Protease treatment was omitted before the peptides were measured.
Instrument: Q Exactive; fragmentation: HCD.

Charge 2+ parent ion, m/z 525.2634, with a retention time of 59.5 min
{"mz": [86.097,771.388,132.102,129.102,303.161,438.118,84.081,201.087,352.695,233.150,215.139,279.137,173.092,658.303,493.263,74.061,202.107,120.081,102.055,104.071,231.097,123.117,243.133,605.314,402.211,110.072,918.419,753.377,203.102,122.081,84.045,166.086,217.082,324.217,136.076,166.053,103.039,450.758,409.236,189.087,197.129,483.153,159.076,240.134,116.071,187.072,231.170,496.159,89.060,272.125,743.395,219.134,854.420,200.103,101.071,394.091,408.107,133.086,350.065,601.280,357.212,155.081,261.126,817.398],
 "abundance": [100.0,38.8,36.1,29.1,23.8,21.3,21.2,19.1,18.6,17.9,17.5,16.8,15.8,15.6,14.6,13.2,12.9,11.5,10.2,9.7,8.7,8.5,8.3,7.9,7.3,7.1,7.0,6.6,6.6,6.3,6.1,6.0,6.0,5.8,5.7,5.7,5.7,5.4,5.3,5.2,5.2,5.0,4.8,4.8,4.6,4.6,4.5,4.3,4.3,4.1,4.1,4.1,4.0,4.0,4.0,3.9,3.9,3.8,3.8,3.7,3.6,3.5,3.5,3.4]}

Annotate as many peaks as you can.
m/z 84.045: immonium E-H2O
m/z 84.081: immonium K-NH3
m/z 86.097: immonium L/I
m/z 102.055: immonium E
m/z 132.102: y1
m/z 215.139: y2-CH4SO
m/z 240.134: b2-H2O
m/z 261.126: y2-H2O
m/z 279.137: y2
m/z 357.212: b3
m/z 493.263: parent-CH4SO^2
m/z 601.280: b5
m/z 658.303: b6
m/z 743.395: a7
m/z 753.377: b7-H2O
m/z 771.388: b7
m/z 854.420: b8-CH4SO
m/z 918.419: b8

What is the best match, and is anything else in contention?
KEVEDGLM[Oxidation]L
Probability correct: 0.99
Close rivals: n/a

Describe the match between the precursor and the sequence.
With a calculated m/z of 525.2628, the error comes to +1.1 ppm.

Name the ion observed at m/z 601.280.
The signal at m/z 601.280 is annotated b5: the first 5 residues (KEVED), charge 1+.

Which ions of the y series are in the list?
y1 and y2.

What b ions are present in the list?
b3, b5, b6, b7 and b8.